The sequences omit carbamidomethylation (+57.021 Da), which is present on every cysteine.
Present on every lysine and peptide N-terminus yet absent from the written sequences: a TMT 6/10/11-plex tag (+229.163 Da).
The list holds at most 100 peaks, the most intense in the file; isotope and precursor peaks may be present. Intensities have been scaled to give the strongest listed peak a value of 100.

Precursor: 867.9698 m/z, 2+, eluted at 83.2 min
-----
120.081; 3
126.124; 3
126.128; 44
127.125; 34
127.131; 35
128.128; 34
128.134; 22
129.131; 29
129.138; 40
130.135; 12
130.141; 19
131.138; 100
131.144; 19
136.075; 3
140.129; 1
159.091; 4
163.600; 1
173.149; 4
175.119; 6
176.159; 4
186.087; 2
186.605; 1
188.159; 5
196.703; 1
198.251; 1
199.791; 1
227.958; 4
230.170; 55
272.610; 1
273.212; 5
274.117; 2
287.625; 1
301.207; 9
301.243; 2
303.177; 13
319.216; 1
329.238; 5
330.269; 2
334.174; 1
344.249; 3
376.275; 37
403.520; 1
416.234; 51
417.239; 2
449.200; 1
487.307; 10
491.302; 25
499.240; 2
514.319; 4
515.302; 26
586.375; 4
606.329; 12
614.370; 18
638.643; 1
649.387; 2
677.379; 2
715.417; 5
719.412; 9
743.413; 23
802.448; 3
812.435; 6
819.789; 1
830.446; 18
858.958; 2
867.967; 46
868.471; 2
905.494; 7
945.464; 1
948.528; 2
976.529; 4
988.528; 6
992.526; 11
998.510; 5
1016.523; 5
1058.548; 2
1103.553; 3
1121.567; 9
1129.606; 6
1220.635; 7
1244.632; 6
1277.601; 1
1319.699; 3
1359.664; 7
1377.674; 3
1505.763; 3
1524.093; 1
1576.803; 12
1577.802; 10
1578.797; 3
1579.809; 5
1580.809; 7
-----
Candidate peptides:
1. ADVVESWIDDK [firm]
Modified residues: only the fixed ones
Elemental formula: C72[13C]8H125N15[15N]2O25
Error: +0.5 ppm
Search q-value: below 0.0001
Protein match: Spectrin alpha chain (alpha-Spec, P13395)
Protein positions: 1933-1943
Organism: Drosophila melanogaster
Measured neutral mass: 1733.925 Da
Order not fixed by the main ion series: none
Ion assignments: 376.275 [y1]; 491.302 [y2]; 606.329 [y3]; 719.412 [y4]; 905.494 [y5]; 992.526 [y6]; 1121.567 [y7]; 1220.635 [y8]; 1319.699 [y9]; 301.207 [b1]; 416.234 [b2]; 515.302 [b3]; 614.370 [b4]; 743.413 [b5]; 830.446 [b6]; 1016.523 [b7]; 1129.606 [b8]; 1244.632 [b9]; 1359.664 [b10]; 1103.553 [y7-H2O]; 812.435 [b6-H2O]; 998.510 [b7-H2O]; 273.212 [a1]; 487.307 [a3]; 586.375 [a4]; 715.417 [a5]; 802.448 [a6]; 988.528 [a7]; 858.958 [prec-H2O^2]; 867.967 [prec^2]; 274.117 [SW internal]; 159.091 [immonium W]; 230.170 [cleaved tag]; 126.124 [reporter]; 126.128 [reporter]; 127.125 [reporter]; 127.131 [reporter]; 128.128 [reporter]; 128.134 [reporter]; 129.131 [reporter]; 129.138 [reporter]; 130.135 [reporter]; 130.141 [reporter]; 131.138 [reporter]; 131.144 [reporter]; 417.239 [b2 isotope]; 868.471 [prec^2 isotope]

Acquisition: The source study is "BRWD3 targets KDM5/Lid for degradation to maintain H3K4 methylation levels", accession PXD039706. The sample originates from Drosophila melanogaster. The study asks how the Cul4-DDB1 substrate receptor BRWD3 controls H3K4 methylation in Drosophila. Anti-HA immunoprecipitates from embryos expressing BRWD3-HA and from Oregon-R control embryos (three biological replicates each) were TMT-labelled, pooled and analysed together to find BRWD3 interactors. Sample conditions: material: embryos; time: 18-24 h after egg laying; extract: anti-HA immunoprecipitation; mixed conditions: BRWD3-HA IP and Oregon-R control IP, 3 replicates each. Digested with trypsin. MS2 spectra: HCD, acquired on Orbitrap Fusion.